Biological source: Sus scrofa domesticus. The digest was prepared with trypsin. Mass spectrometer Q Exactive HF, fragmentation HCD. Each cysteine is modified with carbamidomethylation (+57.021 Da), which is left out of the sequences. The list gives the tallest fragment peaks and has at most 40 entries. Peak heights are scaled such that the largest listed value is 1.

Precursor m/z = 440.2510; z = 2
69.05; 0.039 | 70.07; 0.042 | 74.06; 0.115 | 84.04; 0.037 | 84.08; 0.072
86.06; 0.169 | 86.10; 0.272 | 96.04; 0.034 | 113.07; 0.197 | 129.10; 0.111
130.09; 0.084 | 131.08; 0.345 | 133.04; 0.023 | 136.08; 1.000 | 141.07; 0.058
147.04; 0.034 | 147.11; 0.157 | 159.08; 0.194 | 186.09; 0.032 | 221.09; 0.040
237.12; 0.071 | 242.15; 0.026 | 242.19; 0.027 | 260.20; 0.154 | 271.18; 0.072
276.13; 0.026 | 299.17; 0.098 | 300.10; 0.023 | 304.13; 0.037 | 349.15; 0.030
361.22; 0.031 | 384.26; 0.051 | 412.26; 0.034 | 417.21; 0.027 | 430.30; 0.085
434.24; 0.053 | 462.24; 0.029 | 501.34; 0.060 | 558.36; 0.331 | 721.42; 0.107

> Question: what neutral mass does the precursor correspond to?
Take the m/z, subtract 1.00728, multiply what remains by 2, and you get 878.487 Da.

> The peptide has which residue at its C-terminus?
Lysine [K].

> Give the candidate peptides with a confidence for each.
GTYGAGLLK
Certainty: secure, 99%

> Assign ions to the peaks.
ion	m/z
y1	147.11
y2	260.20
y4	430.30
y5	501.34
y6	558.36
y7	721.42
y7++	361.22
b2	159.08
y1-H2O	129.10
y1-NH3	130.09
y2-H2O	242.19
b2-H2O	141.07
b3-H2O	304.13
a2	131.08
GAG internal	186.09
YG internal	221.09
AGL internal	242.15
GAGL internal	299.17
YGAG internal	349.15
Imm-T	74.06
Imm-K-NH3	84.08
Imm-L/I	86.10
Imm-Y	136.08

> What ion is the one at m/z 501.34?
m/z 501.34, ion y5, the last 5 residues (AGLLK), charge 1+.